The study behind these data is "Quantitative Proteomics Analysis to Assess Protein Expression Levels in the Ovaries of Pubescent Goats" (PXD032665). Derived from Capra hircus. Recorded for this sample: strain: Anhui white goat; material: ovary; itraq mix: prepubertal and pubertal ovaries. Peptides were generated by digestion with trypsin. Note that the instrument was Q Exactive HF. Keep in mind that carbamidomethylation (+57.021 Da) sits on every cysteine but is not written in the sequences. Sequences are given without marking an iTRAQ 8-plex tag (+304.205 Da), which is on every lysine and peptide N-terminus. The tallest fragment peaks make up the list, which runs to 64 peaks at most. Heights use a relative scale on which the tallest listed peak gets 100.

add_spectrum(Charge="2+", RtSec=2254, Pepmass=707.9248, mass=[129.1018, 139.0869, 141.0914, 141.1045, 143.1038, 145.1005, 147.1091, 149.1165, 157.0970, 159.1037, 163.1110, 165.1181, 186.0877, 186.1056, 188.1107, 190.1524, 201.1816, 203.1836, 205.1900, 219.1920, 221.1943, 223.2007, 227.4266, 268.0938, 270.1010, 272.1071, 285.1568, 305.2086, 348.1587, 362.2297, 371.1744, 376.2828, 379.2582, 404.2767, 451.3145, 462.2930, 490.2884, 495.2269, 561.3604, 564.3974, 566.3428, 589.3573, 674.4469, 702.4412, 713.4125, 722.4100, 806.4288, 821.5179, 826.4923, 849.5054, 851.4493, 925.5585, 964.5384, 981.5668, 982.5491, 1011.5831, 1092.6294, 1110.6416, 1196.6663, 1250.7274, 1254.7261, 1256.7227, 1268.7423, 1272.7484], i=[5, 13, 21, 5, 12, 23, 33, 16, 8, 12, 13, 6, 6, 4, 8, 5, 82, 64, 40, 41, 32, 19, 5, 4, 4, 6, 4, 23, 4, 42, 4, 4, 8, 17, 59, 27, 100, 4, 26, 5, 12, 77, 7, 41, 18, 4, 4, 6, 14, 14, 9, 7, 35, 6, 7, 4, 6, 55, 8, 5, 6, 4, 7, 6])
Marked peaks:
* 451.3145 = y1
* 566.3428 = y2
* 713.4125 = y3
* 826.4923 = y4
* 925.5585 = y5
* 362.2297 = b1
* 490.2884 = b2
* 589.3573 = b3
* 702.4412 = b4
* 849.5054 = b5
* 964.5384 = b6
* 462.2930 = a2
* 561.3604 = a3
* 674.4469 = a4
* 821.5179 = a5
* 305.2086 = intact tag
Putative IDs: {"GQVLFDK": "near certain, 99%"}
PTMs: only the fixed ones
Elemental formula: C51[13C]14H107N15[15N]2O17
Precursor error: -6.4 ppm
Backbone bonds with an ion: 6 of 6